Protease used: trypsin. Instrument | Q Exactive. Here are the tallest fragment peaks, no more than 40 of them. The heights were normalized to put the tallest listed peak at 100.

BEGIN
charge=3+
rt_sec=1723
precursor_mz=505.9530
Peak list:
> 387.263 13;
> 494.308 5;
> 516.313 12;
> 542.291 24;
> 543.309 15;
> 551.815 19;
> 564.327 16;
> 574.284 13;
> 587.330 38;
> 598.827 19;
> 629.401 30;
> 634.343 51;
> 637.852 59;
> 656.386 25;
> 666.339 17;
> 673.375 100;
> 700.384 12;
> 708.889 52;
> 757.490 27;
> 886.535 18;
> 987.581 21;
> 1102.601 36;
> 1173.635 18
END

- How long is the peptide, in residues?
  14 amino acid residues.

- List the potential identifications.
  1) VAATAS[Formyl]TEKLELVR	85%

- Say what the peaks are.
  516.31 -> y4+, 551.82 -> y9++, 587.33 -> y10++, 629.40 -> y5+, 637.85 -> y11++, 673.38 -> y12++, 700.38 -> y13-NH3++, 708.89 -> y13++, 757.49 -> y6+, 886.54 -> y7+, 987.58 -> y8+, 1102.60 -> y9+, 1173.64 -> y10+

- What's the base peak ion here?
  Ion y12++ is the peak at m/z 673.375: the last 12 residues (ATASTEKLELVR), charge 2+.

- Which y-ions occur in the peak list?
  y4, y5, y6, y7, y8, y9, y10, y11, y12 and y13.

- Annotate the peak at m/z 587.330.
  m/z 587.330 is labelled y10++, which refers to the last 10 residues (ASTEKLELVR), charge 2+.

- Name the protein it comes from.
  NADPH-dependent alkenal/one oxidoreductase, chloroplastic (AOR, Q9ZUC1), residues 256 to 269.